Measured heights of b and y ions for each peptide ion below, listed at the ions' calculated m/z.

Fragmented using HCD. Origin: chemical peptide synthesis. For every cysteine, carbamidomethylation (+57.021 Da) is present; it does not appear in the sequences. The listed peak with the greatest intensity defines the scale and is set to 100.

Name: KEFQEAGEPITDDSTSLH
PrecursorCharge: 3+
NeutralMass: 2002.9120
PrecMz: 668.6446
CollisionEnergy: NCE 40
MZ: [156.08,258.14,269.16,356.19,457.24,533.27,543.26,544.27,659.30,662.31,733.35,774.33,790.37,875.37,919.42,988.46]
intensity: [100,5,21,14,8,5,2,13,12,15,10,12,14,29,34,5]
assignment: ["y1","b2","y2","y3","y4","b4","y10++","y5","y6","b5","b6","y7","b7","y8","b8","y9"]

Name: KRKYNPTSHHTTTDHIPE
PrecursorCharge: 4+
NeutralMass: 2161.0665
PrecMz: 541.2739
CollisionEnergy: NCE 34
MZ: [148.06,245.11,345.71,358.20,444.76,450.91,556.61,556.80,602.30,625.33,675.85,690.40,776.90,834.42,902.95]
intensity: [3,100,2,2,1,1,9,8,17,4,2,2,2,32,10]
assignment: ["y1","y2","b5++","y3","b7++","b11+++","b14+++","b9++","b15+++","b10++","b11++","b5","b13++","b14++","b15++"]

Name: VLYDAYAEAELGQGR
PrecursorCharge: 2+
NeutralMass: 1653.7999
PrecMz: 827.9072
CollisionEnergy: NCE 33
MZ: [175.12,213.16,232.14,360.20,376.22,417.22,491.25,530.30,562.29,659.35,725.35,730.38,796.39,859.43,925.43,930.46,996.47,1093.53,1125.51,1164.56,1279.59,1442.65,1555.74]
intensity: [7,42,10,7,4,29,8,28,10,20,3,49,2,56,2,100,2,74,1,37,42,38,2]
assignment: ["y1","b2","y2","y3","b3","y4","b4","y5","b5","y6","b6","y7","b7","y8","b8","y9","b9","y10","b10","y11","y12","y13","y14"]

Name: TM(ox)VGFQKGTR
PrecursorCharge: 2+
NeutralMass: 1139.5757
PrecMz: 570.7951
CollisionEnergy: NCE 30
MZ: [175.12,249.09,333.19,348.16,397.22,405.18,446.75,461.28,520.27,589.34,736.41,793.43,892.50]
intensity: [9,65,15,11,15,5,38,14,21,18,20,94,100]
assignment: ["y1","b2","y3","b3","y7++","b4","y8++","y4","y9++","y5","y6","y7","y8"]

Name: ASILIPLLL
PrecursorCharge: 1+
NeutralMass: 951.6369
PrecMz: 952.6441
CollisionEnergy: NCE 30
MZ: [245.19,272.16,358.27,385.24,455.32,498.33,568.41,595.38,708.47,821.55]
intensity: [24,44,7,97,100,26,27,24,15,6]
assignment: ["y2","b3","y3","b4","y4","b5","y5","b6","b7","b8"]

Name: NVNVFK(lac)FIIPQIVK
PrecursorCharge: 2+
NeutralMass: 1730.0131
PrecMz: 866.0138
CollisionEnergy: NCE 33
MZ: [147.11,214.12,246.18,328.16,359.27,427.23,574.30,584.38,697.46,774.41,810.54,921.48,957.61,1157.73,1304.80,1517.91]
intensity: [11,60,3,38,11,18,5,100,19,5,11,3,29,12,21,4]
assignment: ["y1","b2","y2","b3","y3","b4","b5","y5","y6","b6","y7","b7","y8","y9","y10","y12"]